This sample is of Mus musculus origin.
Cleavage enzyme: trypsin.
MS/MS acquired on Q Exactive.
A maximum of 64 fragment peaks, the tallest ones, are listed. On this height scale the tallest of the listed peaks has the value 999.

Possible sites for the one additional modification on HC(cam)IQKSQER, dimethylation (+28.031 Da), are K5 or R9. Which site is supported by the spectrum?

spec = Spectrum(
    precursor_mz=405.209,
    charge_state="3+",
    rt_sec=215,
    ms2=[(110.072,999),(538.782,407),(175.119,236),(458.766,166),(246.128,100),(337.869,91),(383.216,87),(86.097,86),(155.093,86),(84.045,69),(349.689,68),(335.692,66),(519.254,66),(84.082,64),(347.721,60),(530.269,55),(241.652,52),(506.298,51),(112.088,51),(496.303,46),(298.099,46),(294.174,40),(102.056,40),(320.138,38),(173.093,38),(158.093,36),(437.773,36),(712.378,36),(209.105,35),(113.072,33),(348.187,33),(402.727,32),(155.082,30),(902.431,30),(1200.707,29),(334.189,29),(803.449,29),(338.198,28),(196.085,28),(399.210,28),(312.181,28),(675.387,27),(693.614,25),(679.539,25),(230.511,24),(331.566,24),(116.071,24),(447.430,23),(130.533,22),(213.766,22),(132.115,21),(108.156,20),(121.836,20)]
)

Site = K5; peptide = HC(cam)IQK(me2)SQER. Take y1 at 175.119, b5^2 at 348.187 and y4 at 519.254: this evidence fits K5 and not R9.

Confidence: 0.90
Peak labels: 175.119 [y1] | 519.254 [y4] | 675.387 [y5] | 338.198 [y5^2] | 803.449 [y6] | 458.766 [y7^2] | 538.782 [y8^2] | 298.099 [b2] | 348.187 [b5^2] | 158.093 [y1-NH3] | 530.269 [y8-NH3^2] | 399.210 [parent-H2O^3] | 84.045 [imm(E-H2O)] | 86.097 [imm(L/I)] | 102.056 [imm(E)] | 110.072 [imm(H)] | 112.088 [imm(R-NH3)]